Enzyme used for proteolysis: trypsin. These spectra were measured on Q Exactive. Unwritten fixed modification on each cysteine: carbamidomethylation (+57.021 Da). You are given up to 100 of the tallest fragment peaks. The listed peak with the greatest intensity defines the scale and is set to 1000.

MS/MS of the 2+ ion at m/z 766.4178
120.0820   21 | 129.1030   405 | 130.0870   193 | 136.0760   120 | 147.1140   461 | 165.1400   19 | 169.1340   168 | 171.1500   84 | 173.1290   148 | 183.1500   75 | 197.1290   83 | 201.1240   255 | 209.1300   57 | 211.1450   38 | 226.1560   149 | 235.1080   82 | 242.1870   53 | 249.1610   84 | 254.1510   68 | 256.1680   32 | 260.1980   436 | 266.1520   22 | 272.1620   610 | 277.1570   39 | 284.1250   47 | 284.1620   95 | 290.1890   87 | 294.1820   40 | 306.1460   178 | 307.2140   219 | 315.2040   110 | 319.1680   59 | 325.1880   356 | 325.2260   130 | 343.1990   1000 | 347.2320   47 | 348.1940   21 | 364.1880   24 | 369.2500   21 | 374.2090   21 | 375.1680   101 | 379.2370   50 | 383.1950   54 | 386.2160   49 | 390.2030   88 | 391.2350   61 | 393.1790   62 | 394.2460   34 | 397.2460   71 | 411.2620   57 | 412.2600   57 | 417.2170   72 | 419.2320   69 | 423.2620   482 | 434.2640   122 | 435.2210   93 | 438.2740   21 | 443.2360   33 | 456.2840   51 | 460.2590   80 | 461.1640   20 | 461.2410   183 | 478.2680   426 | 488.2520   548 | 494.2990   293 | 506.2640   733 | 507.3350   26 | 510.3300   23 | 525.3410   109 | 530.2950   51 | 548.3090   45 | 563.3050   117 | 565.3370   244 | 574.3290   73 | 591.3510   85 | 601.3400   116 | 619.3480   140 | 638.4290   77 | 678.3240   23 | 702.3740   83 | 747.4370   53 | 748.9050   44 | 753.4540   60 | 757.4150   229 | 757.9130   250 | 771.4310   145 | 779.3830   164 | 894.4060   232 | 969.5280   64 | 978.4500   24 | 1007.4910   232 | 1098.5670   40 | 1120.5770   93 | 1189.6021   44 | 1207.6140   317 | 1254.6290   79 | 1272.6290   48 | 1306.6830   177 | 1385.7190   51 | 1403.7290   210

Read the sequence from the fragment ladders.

The precursor at m/z 766.4178, charge 2+, has a neutral mass of 1530.821 Da.

For the y series, read from the C-terminus and start from water plus a proton (19.018):
y1 147.1140: +128.0962 = K
y2 260.1980: +113.0840 = L/I
y3 347.2320: +87.0340 = S
y4 434.2640: +87.0320 = S
y5 563.3050: +129.0410 = E
y6 678.3240: +115.0190 = D
y7 779.3830: +101.0590 = T
y8 894.4060: +115.0230 = D
y9 1007.4910: +113.0850 = L/I
y10 1120.5770: +113.0860 = L/I
y11 1207.6140: +87.0370 = S
y12 1306.6830: +99.0690 = V
y13 1403.7290: +97.0460 = P
Gap between the last y ion and the whole peptide (MH+): 128.10 = K

b ladder as read from the N-terminus, with a proton (1.007) as the base:
b2 226.1560: +225.1487 = a gap (could be K + P, in either order)
b3 325.2260: +99.0700 = V
b4 412.2600: +87.0340 = S
b5 525.3410: +113.0810 = L/I
b6 638.4290: +113.0880 = L/I
b7 753.4540: +115.0250 = D
b9 969.5280: +216.0740 = a gap (could be D + T, or E + S, in either order)
b10 1098.5670: +129.0390 = E
b12 1272.6290: +174.0620 = tentatively S + S
b13 1385.7190: +113.0900 = L/I
Gap between the last b ion and the whole peptide (MH+, less water): 128.10 = K

The sequence assigned to this spectrum is KPVSLIDTDESSIK, and its computed mass is 1530.814 Da. Note that the steps do not separate L from I.

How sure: confident, 99%
Fragment annotation: 147.1140 = y1, 260.1980 = y2, 129.1030 = y1-H2O, 1207.6140 = y11, 757.9130 = parent-NH3++, 1007.4910 = y9, 894.4060 = y8, 757.4150 = parent-H2O++, 307.2140 = b3-H2O, 1403.7290 = y13, 130.0870 = y1-NH3, 1306.6830 = y12, 779.3830 = y7, 226.1560 = b2, 325.2260 = b3, 434.2640 = y4, 563.3050 = y5, 525.3410 = b5, 284.1620 = int(PVS), 1120.5770 = y10, 702.3740 = y13++, 1254.6290 = b12-H2O, 638.4290 = b6, 397.2460 = int(PVSL), 969.5280 = b9, 753.4540 = b7, 412.2600 = b4, 209.1300 = b2-NH3, 242.1870 = y2-H2O, 1385.7190 = b13, 1272.6290 = b12, 347.2320 = y3, 1189.6021 = y11-H2O, 1098.5670 = b10, 394.2460 = b4-H2O, 507.3350 = b5-H2O, 678.3240 = y6, 510.3300 = int(PVSLI), 266.1520 = int(PVS-H2O)